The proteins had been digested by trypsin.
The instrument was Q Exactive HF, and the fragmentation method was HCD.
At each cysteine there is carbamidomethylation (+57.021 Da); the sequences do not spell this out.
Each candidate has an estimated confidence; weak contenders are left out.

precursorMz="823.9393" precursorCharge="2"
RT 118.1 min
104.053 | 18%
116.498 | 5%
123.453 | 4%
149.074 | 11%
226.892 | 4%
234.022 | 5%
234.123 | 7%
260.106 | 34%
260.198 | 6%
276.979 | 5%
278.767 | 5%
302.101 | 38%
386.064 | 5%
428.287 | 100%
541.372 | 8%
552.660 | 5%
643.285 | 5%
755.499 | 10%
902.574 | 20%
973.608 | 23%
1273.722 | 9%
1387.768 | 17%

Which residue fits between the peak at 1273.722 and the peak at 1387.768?
The interval measures 114.046 and matches asparagine (N), residue mass 114.043.

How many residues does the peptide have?
Peptide length = 15 residues.

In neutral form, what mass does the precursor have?
It is 1645.864 Da, since (m/z − 1.00728) × 2 gives that value.

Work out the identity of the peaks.
104.053  imm. M
260.106  b2+
260.198  y2+
428.287  y4+
541.372  y5+
755.499  y7+
902.574  y8+
973.608  y9+
1273.722  y12+
1387.768  y13+

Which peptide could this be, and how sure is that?
MQNGGWAFTLIPALK - very high, 99%

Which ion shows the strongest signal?
For m/z 428.287, the assignment is y4+: the last 4 residues (PALK), charge 1+.

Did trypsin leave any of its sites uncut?
Missed cleavages: none.

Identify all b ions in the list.
b2.